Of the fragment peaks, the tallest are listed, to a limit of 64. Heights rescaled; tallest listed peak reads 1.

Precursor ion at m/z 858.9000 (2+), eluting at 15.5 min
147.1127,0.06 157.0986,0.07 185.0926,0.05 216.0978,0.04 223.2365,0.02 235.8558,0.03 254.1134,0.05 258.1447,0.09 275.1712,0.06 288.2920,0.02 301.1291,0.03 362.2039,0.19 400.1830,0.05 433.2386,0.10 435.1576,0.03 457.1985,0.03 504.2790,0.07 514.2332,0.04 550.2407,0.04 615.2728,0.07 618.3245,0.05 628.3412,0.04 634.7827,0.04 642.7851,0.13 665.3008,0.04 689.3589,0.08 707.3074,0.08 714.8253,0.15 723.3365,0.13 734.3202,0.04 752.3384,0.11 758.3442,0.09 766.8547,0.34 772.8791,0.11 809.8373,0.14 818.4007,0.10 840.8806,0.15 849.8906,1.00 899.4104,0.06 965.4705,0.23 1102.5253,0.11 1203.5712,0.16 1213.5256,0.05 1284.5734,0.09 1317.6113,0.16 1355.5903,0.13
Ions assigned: 147.1127 [y1]; 275.1712 [y2]; 362.2039 [y3]; 433.2386 [y4]; 504.2790 [y5]; 618.3245 [y6]; 689.3589 [y7]; 818.4007 [y8]; 965.4705 [y9]; 1102.5253 [y10]; 1203.5712 [y11]; 1317.6113 [y12]; 723.3365 [y13++]; 766.8547 [y14++]; 185.0926 [b2]; 400.1830 [b4]; 514.2332 [b5]; 615.2728 [b6]; 752.3384 [b7]; 899.4104 [b8]; 550.2407 [b10++]; 1213.5256 [b11]; 1284.5734 [b12]; 642.7851 [b12++]; 1355.5903 [b13]; 258.1447 [y2-NH3]; 714.8253 [y13-NH3++]; 758.3442 [y14-NH3++]; 254.1134 [b3-H2O]; 734.3202 [b7-H2O]; 157.0986 [a2]; 849.8906 [parent-H2O++]; 216.0978 [internal-SQ]; 665.3008 [internal-PSQNTH]
Best hit: SPSQNTHFEANAASQK
How sure: very high, 99%
Formula: C71H109N23O27 | Calculated mass: 1715.7863 Da | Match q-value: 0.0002

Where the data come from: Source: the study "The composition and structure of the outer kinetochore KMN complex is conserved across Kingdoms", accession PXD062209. Source species: Arabidopsis thaliana. Arabidopsis cell cultures expressing GSrhino-tagged baits; GSrhino affinity pull-down, on-bead tryptic digestion; LC-MS/MS on Q Exactive; NSAF-based filtering against a control AP-MS dataset. Sample conditions: material: cell suspension culture; extract: GSrhino affinity purification, on-bead digest. Protein cleavage by trypsin. The experiment used Q Exactive as its mass spectrometer.